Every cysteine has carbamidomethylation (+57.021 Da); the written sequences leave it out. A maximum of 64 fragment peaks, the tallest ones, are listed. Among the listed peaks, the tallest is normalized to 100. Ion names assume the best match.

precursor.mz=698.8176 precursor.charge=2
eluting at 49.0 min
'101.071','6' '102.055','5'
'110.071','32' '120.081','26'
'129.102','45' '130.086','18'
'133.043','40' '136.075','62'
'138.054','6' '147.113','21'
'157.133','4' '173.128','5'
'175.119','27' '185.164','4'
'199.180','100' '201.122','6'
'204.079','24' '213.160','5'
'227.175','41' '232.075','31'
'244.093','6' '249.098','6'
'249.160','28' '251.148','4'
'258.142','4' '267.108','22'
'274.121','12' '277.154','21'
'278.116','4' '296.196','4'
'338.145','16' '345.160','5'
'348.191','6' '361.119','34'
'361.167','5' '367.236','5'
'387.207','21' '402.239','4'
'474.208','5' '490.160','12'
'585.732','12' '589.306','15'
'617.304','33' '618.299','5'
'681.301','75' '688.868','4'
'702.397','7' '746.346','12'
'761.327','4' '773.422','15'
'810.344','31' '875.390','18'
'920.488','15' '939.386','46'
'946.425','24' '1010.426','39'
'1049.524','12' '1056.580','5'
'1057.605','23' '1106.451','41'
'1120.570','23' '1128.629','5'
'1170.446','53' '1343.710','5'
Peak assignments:
175.119,y_1 +R
681.301,y_5
810.344,y_6 +E
939.386,y_7 +E
1010.426,y_8 +A
1170.446,y_9 +C
585.732,y_9^2
227.175,b_2 +II
387.207,b_3 +C
617.304,y_5-CH4SO
746.346,y_6-CH4SO
875.390,y_7-CH4SO
946.425,y_8-CH4SO
1106.451,y_9-CH4SO
199.180,a_2
345.160,internal-ICA
361.119,internal-CAE
490.160,internal-CAEE
102.055,imm E
120.081,imm F
133.043,imm C(cam)
Shortlist:
- IICAEEPFM[Oxidation]DR	0.99
PTMs: oxidation on M9
Chemical formula: C59H93N15O20S2
Species: Nasonia vitripennis
Observed mass: 1395.621 Da

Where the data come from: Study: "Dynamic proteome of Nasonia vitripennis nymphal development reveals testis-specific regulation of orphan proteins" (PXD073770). Sample from Nasonia vitripennis. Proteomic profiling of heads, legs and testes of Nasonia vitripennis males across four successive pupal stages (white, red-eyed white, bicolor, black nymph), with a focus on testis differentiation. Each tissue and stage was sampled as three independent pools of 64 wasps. Digestion was done with trypsin. Source instrument: Q Exactive HF.